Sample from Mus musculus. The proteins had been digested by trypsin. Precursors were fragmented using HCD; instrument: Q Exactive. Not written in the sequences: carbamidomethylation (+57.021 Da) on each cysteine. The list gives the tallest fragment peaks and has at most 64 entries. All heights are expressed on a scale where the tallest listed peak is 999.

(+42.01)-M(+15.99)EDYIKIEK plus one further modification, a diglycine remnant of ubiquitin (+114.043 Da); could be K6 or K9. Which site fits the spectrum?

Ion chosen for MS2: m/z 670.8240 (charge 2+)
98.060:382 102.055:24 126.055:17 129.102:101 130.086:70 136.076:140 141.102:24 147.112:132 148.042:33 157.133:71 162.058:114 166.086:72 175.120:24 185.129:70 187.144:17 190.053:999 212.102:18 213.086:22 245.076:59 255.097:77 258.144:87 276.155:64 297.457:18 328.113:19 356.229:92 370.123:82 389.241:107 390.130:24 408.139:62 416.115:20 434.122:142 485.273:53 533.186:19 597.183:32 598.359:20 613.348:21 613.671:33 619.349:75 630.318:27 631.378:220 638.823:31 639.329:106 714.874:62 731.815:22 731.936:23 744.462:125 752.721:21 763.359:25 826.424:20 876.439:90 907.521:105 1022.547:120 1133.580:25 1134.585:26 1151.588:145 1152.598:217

The modification sits at K6, so the peptide is (+42.01)-M(+15.99)EDYIK(+114.04)IEK. K6 accounts for y1 at 147.112, y2 at 276.155 and y3 at 389.241, which K9 cannot do.

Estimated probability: 0.99
Annotated peaks: 102.055 = E immonium; 129.102 = y1-18; 130.086 = y1-17; 136.076 = Y immonium; 147.112 = y1; 162.058 = a1; 190.053 = b1; 245.076 = int. ED; 255.097 = b2-64; 258.144 = y2-18; 276.155 = y2; 356.229 = int. IK(+114.04); 370.123 = b3-64; 389.241 = y3; 390.130 = int. EDY-18; 408.139 = int. EDY; 416.115 = b3-18; 434.122 = b3; 485.273 = int. K(+114.04)IE; 533.186 = b4-64; 597.183 = b4; 631.378 = y4; 638.823 = precursor-64(2+); 744.462 = y5; 907.521 = y6; 1022.547 = y7; 1133.580 = y8-18; 1134.585 = y8-17; 1151.588 = y8